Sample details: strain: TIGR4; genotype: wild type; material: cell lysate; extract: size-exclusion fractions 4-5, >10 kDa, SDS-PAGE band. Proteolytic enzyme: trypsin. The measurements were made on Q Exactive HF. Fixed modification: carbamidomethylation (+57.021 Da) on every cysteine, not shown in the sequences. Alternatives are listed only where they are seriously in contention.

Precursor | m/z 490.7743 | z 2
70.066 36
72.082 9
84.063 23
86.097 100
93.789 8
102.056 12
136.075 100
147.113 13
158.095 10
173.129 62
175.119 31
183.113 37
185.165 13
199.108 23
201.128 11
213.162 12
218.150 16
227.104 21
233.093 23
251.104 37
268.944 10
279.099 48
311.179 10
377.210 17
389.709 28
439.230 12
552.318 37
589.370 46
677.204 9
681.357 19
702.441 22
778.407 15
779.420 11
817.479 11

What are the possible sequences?
1) YDIVLTTR: 0.99

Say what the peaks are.
175.119 = y(1); 377.210 = y(3); 589.370 = y(5); 702.441 = y(6); 817.479 = y(7); 279.099 = b(2); 158.095 = y(1)-NH3; 251.104 = a(2); 185.165 = int. IV-CO; 213.162 = int. IV; 72.082 = immonium V; 86.097 = immonium L/I; 136.075 = immonium Y

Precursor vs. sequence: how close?
The m/z calculates to 490.7742, so the error is +0.2 ppm.